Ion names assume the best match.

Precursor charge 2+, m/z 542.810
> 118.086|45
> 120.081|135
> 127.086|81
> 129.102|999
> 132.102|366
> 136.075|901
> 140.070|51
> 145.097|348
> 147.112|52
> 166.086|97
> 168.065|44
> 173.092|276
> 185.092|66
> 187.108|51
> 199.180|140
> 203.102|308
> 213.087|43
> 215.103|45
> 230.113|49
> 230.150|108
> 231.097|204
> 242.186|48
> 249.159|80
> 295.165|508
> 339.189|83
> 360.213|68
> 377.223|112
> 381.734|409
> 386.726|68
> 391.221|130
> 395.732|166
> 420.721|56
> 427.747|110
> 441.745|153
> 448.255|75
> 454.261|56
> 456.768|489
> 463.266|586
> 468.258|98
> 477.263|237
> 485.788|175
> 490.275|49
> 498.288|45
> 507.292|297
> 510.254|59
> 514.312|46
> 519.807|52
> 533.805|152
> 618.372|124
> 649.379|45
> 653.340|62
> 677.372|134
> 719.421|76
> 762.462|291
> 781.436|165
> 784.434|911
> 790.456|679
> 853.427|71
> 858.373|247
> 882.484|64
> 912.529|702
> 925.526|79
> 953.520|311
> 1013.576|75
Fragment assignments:
- 132.102: y1
- 295.165: y2
- 784.434: y6
- 912.529: y7
- 456.768: y7++
- 1013.576: y8
- 507.292: y8++
- 173.092: b2
- 514.312: b5
- 677.372: b6
- 339.189: b6++
- 790.456: b7
- 395.732: b7++
- 953.520: b8
- 477.263: b8++
- 448.255: y7-NH3++
- 498.288: y8-H2O++
- 386.726: b7-H2O++
- 468.258: b8-H2O++
- 145.097: a2
- 649.379: a6
- 762.462: a7
- 925.526: a8
- 533.805: precursor-H2O++
- 230.150: internal-TK
- 490.275: internal-GRYI
- 136.075: immonium Y
Assignment: ATKGRYIYL (confident, 99%)
Theoretical neutral mass: 1083.6077 Da; Explained intensity: 59%; Cleavages seen: 7 of 8; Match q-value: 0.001; Source protein: Protein Shroom3 (SHROOM3, Q8TF72); Location: 20-28; Species: Homo sapiens; Stretches of unproven order: G4-R5

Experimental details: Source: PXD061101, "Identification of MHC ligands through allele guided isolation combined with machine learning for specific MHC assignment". The sample was obtained from Homo sapiens. Conditions of this sample: strain: LP-1; material: cell line MHC class I immunopeptides; extract: 20% acetonitrile C18 elution. These peptides were analyzed without prior protease digestion. The fragmentation method was HCD, and the measurements were made on Q Exactive.